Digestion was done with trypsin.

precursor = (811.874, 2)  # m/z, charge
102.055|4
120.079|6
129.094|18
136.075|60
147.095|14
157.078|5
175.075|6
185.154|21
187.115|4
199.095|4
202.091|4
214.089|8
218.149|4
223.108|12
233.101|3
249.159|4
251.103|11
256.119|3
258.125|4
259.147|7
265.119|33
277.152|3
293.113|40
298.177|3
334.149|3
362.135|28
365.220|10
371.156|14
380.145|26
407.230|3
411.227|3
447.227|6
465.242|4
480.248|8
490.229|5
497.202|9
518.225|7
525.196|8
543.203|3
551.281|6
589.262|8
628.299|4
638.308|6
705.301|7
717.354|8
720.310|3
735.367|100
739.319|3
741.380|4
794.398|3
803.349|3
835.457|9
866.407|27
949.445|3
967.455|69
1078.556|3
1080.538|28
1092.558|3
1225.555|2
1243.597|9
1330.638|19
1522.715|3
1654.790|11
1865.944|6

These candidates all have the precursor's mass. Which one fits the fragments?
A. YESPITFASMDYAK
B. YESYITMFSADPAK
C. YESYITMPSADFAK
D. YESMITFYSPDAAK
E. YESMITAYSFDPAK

Option C, YESYITMPSADFAK.

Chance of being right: 99%
Fragment matches: 218.149: y2, 365.220: y3, 480.248: y4, 551.281: y5, 638.308: y6, 735.367: y7, 866.407: y8, 967.455: y9, 1080.538: y10, 1243.597: y11, 1330.638: y12, 293.113: b2, 380.145: b3, 543.203: b4, 717.354: y7-18, 949.445: y9-18, 362.135: b3-18, 525.196: b4-18, 739.319: b6-18, 265.119: a2, 803.349: precursor-17^2+, 223.108: internal SY-28, 249.159: internal YI-28, 251.103: internal SY, 277.152: internal YI, 371.156: internal PSAD, 518.225: internal PSADF, 589.262: internal PSADFA, 102.055: immonium E, 120.079: immonium F, 136.075: immonium Y